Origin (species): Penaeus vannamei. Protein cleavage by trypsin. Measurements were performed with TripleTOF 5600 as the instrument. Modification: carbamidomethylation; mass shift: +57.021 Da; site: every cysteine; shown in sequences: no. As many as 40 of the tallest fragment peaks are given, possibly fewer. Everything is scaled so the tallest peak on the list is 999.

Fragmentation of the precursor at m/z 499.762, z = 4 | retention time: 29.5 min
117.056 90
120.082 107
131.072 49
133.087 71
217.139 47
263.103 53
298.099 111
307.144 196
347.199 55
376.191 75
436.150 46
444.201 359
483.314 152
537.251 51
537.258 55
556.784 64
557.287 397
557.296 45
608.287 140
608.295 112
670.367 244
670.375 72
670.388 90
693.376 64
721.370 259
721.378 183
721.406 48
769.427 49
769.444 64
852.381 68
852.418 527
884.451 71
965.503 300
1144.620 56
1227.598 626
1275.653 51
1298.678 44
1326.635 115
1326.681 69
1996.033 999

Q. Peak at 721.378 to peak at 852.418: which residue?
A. A difference of 131.040 is observed; it matches methionine (M), residue mass 131.040.

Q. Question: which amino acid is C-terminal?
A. Residue: lysine (K).

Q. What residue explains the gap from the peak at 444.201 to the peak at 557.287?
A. The gap equals 113.086 and corresponds to leucine or isoleucine (L/I), which has a residue mass of 113.084.

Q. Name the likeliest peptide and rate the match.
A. HRNEALMLFDVLIHCK, 0.99

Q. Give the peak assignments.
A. 120.08 [immonium F] | 263.10 [internal FD] | 298.10 [internal HC] | 307.14 [y2] | 444.20 [y3] | 537.25 [b4] | 556.78 [b9++] | 557.29 [y4] | 608.29 [b5] | 670.37 [y5] | 693.38 [a6] | 721.38 [b6] | 769.44 [y6] | 852.42 [b7] | 884.45 [y7] | 965.50 [b8] | 1144.62 [y9] | 1227.60 [b10] | 1275.65 [y10] | 1326.68 [b11] | 1996.03 [parent]

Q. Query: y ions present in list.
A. y2, y3, y4, y5, y6, y7, y9 and y10.

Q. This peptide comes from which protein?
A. Hemocyanin (A0A1Y0DT76), residues 93 to 108 (not unique: other genes encoding it, 4).

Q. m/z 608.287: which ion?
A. It is b5 at m/z 608.287: the first 5 residues (HRNEA), charge 1+.

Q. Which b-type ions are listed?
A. b4, b5, b6, b7, b8, b9, b10 and b11.